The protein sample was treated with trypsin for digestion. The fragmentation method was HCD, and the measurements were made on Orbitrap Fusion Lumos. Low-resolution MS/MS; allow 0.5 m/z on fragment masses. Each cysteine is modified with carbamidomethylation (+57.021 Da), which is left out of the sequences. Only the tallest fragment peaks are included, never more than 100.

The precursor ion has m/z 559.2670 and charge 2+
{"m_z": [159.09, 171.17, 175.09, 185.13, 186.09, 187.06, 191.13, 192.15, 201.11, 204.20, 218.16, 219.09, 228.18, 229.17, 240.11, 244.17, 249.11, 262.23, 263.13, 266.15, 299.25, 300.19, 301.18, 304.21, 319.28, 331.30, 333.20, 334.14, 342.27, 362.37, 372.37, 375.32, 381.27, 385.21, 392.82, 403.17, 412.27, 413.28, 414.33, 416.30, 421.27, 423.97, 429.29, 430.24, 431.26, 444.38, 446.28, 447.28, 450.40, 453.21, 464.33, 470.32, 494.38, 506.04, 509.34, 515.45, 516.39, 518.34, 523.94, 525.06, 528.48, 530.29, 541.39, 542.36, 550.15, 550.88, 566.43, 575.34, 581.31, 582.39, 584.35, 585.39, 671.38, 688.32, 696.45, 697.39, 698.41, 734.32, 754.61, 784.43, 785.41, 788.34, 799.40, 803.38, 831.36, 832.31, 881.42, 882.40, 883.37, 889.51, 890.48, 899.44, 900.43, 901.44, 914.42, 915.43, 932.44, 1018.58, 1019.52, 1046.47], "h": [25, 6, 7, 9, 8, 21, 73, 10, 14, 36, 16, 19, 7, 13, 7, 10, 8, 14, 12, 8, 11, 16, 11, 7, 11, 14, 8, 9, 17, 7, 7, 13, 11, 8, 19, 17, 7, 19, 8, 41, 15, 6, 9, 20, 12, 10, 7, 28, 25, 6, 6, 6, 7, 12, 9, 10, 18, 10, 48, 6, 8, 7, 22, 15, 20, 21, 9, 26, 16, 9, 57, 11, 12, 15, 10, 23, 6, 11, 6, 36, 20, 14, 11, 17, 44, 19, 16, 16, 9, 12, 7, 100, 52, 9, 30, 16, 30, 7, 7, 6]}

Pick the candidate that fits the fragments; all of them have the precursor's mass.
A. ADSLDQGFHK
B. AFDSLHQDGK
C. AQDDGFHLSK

B

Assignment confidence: 0.99
Fragment annotation:
a2	191.13
b2-H2O	201.11
y2	204.20
b2	219.09
y3	319.28
b3	334.14
y7^2	392.82
b4-H2O	403.17
b4	421.27
y4-H2O	429.29
y4-NH3	430.24
y4	447.28
y8^2	450.40
y9^2	523.94
y5	584.35
y5+i	585.39
b6	671.38
y6	697.39
y6+i	698.41
y7	784.43
y7+i	785.41
b7	799.40
y8-H2O	881.42
y8-NH3	882.40
y8-NH3+i	883.37
y8	899.44
y8+i	900.43
b8	914.42
b8+i	915.43
y9	1046.47